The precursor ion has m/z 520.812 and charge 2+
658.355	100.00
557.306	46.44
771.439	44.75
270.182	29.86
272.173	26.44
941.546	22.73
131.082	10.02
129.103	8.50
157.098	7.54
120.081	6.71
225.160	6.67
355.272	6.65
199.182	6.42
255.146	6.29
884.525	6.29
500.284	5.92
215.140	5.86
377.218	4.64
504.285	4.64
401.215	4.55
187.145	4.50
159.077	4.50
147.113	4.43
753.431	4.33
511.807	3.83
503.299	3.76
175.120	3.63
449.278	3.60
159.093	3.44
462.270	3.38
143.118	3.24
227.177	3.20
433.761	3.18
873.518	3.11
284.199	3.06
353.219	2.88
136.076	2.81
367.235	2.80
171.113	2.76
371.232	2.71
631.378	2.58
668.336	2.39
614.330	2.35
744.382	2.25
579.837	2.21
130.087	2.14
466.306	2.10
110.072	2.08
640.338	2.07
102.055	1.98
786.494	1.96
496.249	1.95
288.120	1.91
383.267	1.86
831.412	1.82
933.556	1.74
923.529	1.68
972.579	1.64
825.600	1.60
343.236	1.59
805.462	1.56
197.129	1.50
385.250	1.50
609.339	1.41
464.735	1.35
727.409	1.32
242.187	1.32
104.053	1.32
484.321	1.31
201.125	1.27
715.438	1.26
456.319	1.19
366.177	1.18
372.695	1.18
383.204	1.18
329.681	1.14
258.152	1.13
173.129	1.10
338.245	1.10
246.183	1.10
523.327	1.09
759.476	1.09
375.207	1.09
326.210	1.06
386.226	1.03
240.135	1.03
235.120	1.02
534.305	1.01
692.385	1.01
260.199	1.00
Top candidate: VGLLTGVEPR
Probability: 0.99
Modified residues: none
Calculated monoisotopic mass: 1039.6026 Da
Intensity explained: 80%
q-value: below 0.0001
From protein: Hydrogenase maturation factor HypA 2 (hypA2, Q729Q7)
Position in protein: 33-42
Protein's organism: Nitratidesulfovibrio vulgaris
Neutral mass: 1039.609 Da
Order not fixed by the main ion series: none
Ions assigned:
175.120 y1
272.173 y2
401.215 y3
500.284 y4
557.306 y5
658.355 y6
329.681 y6++
771.439 y7
386.226 y7++
884.525 y8
941.546 y9
157.098 b2
270.182 b3
383.267 b4
255.146 y2-NH3
383.204 y3-H2O
640.338 y6-H2O
753.431 y7-H2O
377.218 y7-H2O++
433.761 y8-H2O++
923.529 y9-H2O
462.270 y9-H2O++
466.306 b5-H2O
523.327 b6-H2O
129.103 a2
242.187 a3
355.272 a4
511.807 precursor-H2O++
131.082 int. TG-CO
143.118 int. GL-CO
159.077 int. TG
171.113 int. GL
187.145 int. LT-CO
197.129 int. LT-H2O
199.182 int. LL-CO
215.140 int. LT
227.177 int. LL
284.199 int. GLL
371.232 int. LTGV
102.055 immonium E

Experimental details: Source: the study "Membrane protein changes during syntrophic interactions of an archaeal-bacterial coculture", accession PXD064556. Species in the dataset: Nitratidesulfovibrio vulgaris str. Hildenborough and Methanococcus maripaludis S2. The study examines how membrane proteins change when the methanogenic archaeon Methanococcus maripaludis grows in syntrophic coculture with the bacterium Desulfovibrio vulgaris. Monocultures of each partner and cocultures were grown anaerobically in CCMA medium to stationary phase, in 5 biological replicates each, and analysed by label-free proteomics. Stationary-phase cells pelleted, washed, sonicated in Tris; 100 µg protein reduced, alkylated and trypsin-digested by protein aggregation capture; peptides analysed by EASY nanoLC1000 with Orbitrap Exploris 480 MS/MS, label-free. Sample details: material: whole cells; medium: CCMA medium, anaerobic, 37 °C; time: stationary phase. Digestion of the proteins employed trypsin. The mass spectrometer used was Orbitrap Exploris 480, with HCD as the fragmentation method.